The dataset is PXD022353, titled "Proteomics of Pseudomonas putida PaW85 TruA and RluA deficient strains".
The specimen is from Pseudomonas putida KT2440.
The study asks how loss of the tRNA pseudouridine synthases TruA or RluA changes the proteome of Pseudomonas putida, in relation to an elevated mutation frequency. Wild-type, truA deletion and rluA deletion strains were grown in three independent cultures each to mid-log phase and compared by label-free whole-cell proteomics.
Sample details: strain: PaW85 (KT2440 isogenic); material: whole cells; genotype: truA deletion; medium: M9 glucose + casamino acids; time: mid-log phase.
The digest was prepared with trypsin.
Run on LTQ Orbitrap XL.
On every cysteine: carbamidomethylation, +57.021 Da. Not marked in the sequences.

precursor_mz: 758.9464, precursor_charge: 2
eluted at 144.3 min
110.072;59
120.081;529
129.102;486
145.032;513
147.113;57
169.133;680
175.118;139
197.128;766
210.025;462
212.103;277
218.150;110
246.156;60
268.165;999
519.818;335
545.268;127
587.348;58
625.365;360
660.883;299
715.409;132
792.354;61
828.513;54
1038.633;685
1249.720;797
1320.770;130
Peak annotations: 147.113 (y1) | 218.150 (y2) | 587.348 (y6) | 715.409 (y7) | 1038.633 (y10) | 519.818 (y10++) | 1249.720 (y12) | 625.365 (y12++) | 1320.770 (y13) | 660.883 (y13++) | 197.128 (b2) | 268.165 (b3) | 129.102 (y1-H2O) | 169.133 (a2) | 212.103 (PN internal)
Assignment: PVAPNPLLQANAIAK - 0.85; or PVAPNPLLQANALAK - 0.10
Mods: none
Molecular formula: C69H117N19O19
Calculated mass: 1515.8773 Da
Precursor mass error: +0.6 ppm
Explained intensity: 76%
Bond coverage: 7 of 14
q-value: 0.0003
Protein: Flagellar hook-length control protein FliK (fliK, Q88EU2)
Position in protein: 2-16
Protein's organism: Pseudomonas putida
Neutral mass: 1515.878 Da